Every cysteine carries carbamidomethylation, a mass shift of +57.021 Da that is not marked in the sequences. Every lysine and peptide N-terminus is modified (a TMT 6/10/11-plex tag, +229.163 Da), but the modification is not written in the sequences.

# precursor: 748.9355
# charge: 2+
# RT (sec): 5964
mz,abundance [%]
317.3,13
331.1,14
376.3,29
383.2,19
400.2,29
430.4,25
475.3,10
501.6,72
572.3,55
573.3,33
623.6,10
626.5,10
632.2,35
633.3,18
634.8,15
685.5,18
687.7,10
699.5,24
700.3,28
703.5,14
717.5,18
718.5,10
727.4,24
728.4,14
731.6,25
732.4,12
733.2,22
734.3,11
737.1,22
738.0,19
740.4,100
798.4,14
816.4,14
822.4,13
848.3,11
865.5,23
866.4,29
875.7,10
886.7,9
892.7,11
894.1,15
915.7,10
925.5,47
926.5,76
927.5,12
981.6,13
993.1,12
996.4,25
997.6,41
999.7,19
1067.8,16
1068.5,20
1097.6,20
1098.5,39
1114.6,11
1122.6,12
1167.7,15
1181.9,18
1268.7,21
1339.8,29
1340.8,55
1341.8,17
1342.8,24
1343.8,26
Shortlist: {"SLAAPESLVPGAR": "99%"}
Calculated mass: 1495.8561 Da
Precursor mass error: +0.2 ppm
Matched intensity: 19%
Bonds covered: 6 of 12
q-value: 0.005
Measured neutral mass: 1495.856 Da
Residues the ladder does not order: P5-E6, S7-V9, P10-R13
Peaks accounted for:
572.3: b4
925.5: y9
400.2: y4
996.4: y10
430.4: b2
699.5: y7
1097.6: b9
383.2: y4-NH3
1067.8: y11
798.4: b6
317.3: b1

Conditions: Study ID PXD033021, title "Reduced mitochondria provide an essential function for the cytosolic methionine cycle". In terms of species, the sample is from Paratrimastix pyriformis. Proteolysis: trypsin. Measured on Orbitrap Fusion (CID). Fragment masses are of low resolution, good to about 0.5 m/z.